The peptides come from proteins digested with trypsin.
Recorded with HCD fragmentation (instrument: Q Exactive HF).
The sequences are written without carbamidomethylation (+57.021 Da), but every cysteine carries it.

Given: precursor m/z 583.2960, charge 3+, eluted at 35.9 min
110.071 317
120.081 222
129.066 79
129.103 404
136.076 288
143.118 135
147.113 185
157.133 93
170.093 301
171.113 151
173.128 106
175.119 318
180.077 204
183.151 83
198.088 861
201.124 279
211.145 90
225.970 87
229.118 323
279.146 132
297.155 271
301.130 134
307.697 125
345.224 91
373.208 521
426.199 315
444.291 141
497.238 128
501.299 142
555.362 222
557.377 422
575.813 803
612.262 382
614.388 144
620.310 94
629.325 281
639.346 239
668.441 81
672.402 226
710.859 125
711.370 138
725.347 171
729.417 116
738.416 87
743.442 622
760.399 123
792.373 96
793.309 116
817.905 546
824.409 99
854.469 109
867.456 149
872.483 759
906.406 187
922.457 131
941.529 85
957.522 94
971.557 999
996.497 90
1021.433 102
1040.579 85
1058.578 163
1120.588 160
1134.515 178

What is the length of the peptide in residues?
Its length is 14 residues.

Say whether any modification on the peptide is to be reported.
No modification to report.

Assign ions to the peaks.
imm H: 110.071
y1-H2O: 129.103
imm Y: 136.076
y1: 147.113
a2: 201.124
b2: 229.118
y5++: 307.697
y3: 373.208
y4: 501.299
y5: 614.388
y10++: 629.325
y11++: 710.859
y6: 729.417
y12++: 760.399
y13++: 817.905
b7: 906.406
y8: 957.522
y9: 1120.588
b9: 1134.515

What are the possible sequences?
IDVYHYDIDIKPEK
Confidence: 90%
Next best: nothing close

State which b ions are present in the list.
b2, b7 and b9.

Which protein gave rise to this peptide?
Protein argonaute-4 (AGO4, A0A8D2ZFI3), residues 131 to 144 (not unique: other genes encoding it, 2).

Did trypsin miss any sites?
Missed sites: 0.

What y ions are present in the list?
y1, y3, y4, y5, y6, y8, y9, y10, y11, y12 and y13.